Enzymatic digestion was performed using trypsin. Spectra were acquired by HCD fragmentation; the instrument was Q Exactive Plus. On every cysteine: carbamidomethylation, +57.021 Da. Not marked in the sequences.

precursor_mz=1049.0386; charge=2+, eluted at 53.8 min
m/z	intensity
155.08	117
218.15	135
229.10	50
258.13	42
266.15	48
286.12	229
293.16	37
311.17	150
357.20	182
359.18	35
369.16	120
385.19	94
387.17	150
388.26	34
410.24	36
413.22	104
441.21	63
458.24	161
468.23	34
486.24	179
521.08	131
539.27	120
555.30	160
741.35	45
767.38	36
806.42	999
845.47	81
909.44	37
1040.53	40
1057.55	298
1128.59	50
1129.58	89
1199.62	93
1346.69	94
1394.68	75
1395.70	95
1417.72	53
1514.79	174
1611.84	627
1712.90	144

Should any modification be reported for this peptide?
None to report.

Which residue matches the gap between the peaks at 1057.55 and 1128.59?
The gap is 71.04, which matches alanine (A), residue mass 71.04.

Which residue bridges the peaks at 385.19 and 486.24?
A residue mass of 101.05, that of threonine (T), matches the observed gap of 101.05.

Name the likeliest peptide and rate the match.
GPMVTPPAFAAPDAASVEAVAK
Est. probability: 99%

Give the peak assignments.
806.42: y(17) 2+, 1611.84: y(17), 1057.55: y(11), 286.12: b(3), 357.20: a(4), 486.24: b(5), 1514.79: y(16), 458.24: a(5), 1712.90: y(18), 218.15: y(2), 155.08: b(2), 413.22: internal-PPAF, 1346.69: y(14), 385.19: b(4), 1199.62: y(13), 845.47: y(9), 1394.68: b(15), 1417.72: y(15), 1128.59: y(12), 229.10: internal-PM, 266.15: internal-PPA, 258.13: a(3), 1040.53: b(11), 468.23: b(5)-H2O, 388.26: y(4)

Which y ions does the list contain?
y2, y4, y9, y11, y12, y13, y14, y15, y16, y17 and y18.

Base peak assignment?
The m/z 806.42 peak is y(17) 2+, meaning the last 17 residues (PPAFAAPDAASVEAVAK), charge 2+.

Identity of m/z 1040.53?
The peak at m/z 1040.53 is the ion b(11), which here means the first 11 residues (GPMVTPPAFAA), charge 1+.